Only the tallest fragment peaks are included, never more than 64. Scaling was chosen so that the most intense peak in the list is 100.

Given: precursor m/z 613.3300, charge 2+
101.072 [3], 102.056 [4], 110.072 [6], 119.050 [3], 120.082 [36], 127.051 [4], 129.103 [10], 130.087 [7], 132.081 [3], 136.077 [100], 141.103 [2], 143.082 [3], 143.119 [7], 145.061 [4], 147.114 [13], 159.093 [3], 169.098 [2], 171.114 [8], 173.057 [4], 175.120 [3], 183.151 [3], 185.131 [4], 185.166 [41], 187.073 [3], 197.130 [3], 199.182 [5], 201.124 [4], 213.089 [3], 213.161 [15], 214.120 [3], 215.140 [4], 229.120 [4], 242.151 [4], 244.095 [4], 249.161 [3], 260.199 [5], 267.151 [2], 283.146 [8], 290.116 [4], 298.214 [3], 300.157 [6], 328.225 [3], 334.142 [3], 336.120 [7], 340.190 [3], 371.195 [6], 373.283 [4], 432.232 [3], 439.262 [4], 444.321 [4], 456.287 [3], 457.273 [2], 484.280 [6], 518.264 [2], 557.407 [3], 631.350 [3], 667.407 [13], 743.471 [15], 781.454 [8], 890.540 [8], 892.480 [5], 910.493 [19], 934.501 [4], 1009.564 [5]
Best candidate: GDYFGELALIK
Reliability: firm
PTMs: none
Theoretical neutral mass: 1224.6390 Da
Error: +5.2 ppm
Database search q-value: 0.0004
Species: Candida albicans
Precursor neutral mass: 1224.645 Da
Order not shown by the fragments: G1-D2, G5-E6
Peak identities: 136.077: immonium Y, 120.082: immonium F, 743.471: y7, 147.114: y1, 129.103: y1-H2O, 890.540: y8, 336.120: b3, 130.087: y1-NH3, 371.195: int GELA, 300.157: int GEL, 260.199: y2, 373.283: y3, 102.056: immonium E, 173.057: b2, 145.061: a2, 185.131: int LA, 444.321: y4, 187.073: int GE, 557.407: y5, 298.214: int LAL, 334.142: int FGE

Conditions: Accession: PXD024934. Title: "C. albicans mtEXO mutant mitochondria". Derived from Candida albicans. Protease for the digest: trypsin. Fragmentation by HCD; spectra measured on LTQ Orbitrap Elite.